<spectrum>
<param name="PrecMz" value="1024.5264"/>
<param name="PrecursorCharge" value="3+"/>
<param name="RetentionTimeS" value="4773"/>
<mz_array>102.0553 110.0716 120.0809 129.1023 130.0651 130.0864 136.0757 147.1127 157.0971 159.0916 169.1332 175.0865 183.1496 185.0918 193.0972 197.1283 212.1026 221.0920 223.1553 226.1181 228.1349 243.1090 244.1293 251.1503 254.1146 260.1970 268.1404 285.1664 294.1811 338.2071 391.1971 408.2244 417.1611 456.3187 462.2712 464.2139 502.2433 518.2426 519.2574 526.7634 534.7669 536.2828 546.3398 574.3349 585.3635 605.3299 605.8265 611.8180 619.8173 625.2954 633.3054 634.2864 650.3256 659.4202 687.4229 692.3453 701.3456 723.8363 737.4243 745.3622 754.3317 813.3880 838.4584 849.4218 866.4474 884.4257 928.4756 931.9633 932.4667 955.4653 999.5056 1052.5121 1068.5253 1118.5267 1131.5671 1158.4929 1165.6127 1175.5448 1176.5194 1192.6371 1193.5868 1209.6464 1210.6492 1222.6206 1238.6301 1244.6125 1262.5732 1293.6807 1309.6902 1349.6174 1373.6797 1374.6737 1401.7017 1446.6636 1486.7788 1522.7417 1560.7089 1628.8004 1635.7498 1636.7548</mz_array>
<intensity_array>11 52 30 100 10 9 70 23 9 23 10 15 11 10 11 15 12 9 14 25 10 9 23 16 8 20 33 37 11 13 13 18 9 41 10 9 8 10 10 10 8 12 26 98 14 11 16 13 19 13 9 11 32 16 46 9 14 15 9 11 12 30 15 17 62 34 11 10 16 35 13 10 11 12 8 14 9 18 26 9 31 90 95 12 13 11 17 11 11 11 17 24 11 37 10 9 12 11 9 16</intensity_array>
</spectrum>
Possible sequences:
#1 [Gln->pyro-Glu]-QILVHIPDDTEEFDKVPLANNDEPVLK - 99%
Mods: cyclisation to pyroglutamate on the N-terminus | Chemical formula: C138H215N33O46 | Monoisotopic mass: 3070.5499 Da | Precursor error: +2.4 ppm | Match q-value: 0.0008 | Source protein: Bip2 protein (Taf3, Q9XZU7) | Residues the ladder does not order: Q1-L3, V4-H5, P7-E11, E12-D14, K15-V16, P17-L18, N20-D22, P24-V25
Fragment assignments: 102.0553 imm(E), 110.0716 imm(H), 120.0809 imm(F), 129.1023 y1-H2O, 130.0864 y1-NH3, 147.1127 y1, 197.1283 a2, 260.1970 y2, 338.2071 b3, 391.1971 internal FDK, 456.3187 y4, 546.3398 a5, 574.3349 b5, 585.3635 y5, 605.3299 y11 2+, 605.8265 y11 2+ 13C, 625.2954 internal PLANND, 659.4202 a6, 687.4229 b6, 928.4756 y8, 931.9633 b16 2+, 932.4667 b16 2+ 13C, 999.5056 y9, 1209.6464 y11, 1210.6492 y11 13C, 1244.6125 b11, 1635.7498 b14, 1636.7548 b14 13C

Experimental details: The material is from Drosophila melanogaster. Digestion was done with trypsin. The peptide ions were fragmented by HCD; the mass spectrometer was Q Exactive.